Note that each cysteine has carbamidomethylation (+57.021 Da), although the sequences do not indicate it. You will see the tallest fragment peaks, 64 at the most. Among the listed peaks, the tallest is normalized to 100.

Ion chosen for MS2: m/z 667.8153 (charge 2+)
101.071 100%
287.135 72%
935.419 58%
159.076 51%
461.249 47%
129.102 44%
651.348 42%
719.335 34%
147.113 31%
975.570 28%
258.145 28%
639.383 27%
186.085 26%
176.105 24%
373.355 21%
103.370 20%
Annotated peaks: 147.113: y1 +K, 461.249: y3 +WQ, 719.335: y5 +EE, 935.419: y7 +TD, 159.076: b2 +TG, 287.135: b3 +Q, 129.102: y1-H2O, 258.145: y2-NH3, 186.085: int(GQ), 101.071: imm(Q)
Leading candidate: TGQLTDEEWQK
Estimated confidence: high, 99%
Molecular formula: C57H87N15O22
Theoretical neutral mass: 1333.6150 Da
Precursor error: +0.8 ppm
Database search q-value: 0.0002
Protein: Replicative DNA helicase (dnaC, A0A0H2USB2)
Protein positions: 265-275
Species: Streptococcus pneumoniae
Precursor neutral mass: 1333.616 Da

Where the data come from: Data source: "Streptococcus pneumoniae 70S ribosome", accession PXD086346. Material from Streptococcus pneumoniae TIGR4 was analysed. Recorded for this sample: strain: TIGR4; material: purified 70S ribosome; extract: in-gel trypsin digest, three gel slices. The peptides come from proteins digested with trypsin. Source instrument: Q Exactive HF.